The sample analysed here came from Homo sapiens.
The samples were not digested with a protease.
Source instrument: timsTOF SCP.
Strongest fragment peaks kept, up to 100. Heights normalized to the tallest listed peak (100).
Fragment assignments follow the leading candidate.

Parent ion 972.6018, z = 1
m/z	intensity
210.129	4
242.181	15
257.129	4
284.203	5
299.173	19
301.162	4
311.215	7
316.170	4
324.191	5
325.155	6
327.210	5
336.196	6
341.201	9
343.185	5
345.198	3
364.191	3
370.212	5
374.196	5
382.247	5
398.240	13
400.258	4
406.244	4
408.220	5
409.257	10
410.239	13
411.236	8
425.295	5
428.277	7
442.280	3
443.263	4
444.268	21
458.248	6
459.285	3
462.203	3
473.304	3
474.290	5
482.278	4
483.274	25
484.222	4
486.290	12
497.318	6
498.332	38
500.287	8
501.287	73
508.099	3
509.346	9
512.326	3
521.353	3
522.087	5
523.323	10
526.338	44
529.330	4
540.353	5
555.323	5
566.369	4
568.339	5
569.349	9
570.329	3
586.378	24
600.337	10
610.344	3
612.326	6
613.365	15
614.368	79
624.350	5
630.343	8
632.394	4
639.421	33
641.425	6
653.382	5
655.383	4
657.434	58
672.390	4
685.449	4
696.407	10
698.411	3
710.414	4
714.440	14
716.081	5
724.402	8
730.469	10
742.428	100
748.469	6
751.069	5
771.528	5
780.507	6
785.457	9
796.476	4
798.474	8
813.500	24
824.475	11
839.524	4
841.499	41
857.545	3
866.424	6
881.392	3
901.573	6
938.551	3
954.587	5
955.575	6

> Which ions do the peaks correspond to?
299.173 GLQ internal
316.170 b3
398.240 GLQV internal
444.268 b4
483.274 b5-H2O
501.287 b5
529.330 y5
586.378 a6
614.368 b6
657.434 y6
714.440 a7
724.402 b7-H2O
742.428 b7
813.500 a8
824.475 b8-NH3
841.499 b8
901.573 y8
954.587 p-H2O
955.575 p-NH3

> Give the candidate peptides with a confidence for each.
AMIKGLQVL
Estimated probability: 0.99

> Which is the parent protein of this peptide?
Cytoplasmic FMR1-interacting protein 1 (CYFIP1, Q7L576), residues 456 to 464 (not unique: other genes encoding it, 1).

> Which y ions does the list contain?
y5, y6 and y8.

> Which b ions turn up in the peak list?
b3, b4, b5, b6, b7 and b8.